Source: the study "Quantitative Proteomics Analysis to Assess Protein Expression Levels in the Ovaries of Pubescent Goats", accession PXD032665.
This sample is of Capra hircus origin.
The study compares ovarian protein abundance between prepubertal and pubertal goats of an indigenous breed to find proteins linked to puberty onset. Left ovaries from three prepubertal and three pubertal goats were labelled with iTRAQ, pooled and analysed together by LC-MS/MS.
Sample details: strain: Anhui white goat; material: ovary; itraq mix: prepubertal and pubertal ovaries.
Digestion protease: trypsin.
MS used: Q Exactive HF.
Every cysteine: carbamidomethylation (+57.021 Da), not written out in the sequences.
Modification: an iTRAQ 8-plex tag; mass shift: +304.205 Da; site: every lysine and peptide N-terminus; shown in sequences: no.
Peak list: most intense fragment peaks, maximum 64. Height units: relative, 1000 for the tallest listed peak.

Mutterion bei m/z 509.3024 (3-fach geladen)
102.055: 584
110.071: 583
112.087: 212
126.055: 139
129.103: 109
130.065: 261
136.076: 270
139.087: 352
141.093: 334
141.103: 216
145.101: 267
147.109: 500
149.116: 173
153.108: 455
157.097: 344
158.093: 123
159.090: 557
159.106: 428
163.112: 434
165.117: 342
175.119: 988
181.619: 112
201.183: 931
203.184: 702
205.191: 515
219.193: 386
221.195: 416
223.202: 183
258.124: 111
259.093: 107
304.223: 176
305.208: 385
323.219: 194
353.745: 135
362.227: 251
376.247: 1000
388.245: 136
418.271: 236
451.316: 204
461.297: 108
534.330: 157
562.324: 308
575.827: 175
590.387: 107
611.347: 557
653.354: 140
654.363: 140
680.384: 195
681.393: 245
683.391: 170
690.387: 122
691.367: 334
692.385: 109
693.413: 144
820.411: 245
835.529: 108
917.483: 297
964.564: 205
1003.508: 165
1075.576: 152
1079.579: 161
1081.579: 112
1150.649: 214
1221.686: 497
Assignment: AWEEVKR
Probability correct: 0.98
Elemental formula: C55[13C]14H112N18[15N]2O18
Mass error: -1.3 ppm
Bond coverage: 5 of 6
Precursor neutral mass: 1524.885 Da
Order not fixed by the main ion series: V5-K6
Fragment matches: 175.119 (y1 +R), 353.745 (y3++ +VK), 835.529 (y4 +E), 418.271 (y4++), 964.564 (y5 +E), 1150.649 (y6 +W), 575.827 (y6++), 376.247 (b1 +A), 562.324 (b2 +W), 691.367 (b3 +E), 820.411 (b4 +E), 158.093 (y1-NH3), 590.387 (y2-NH3), 534.330 (a2), 102.055 (imm E), 112.087 (imm R-NH3), 159.090 (imm W)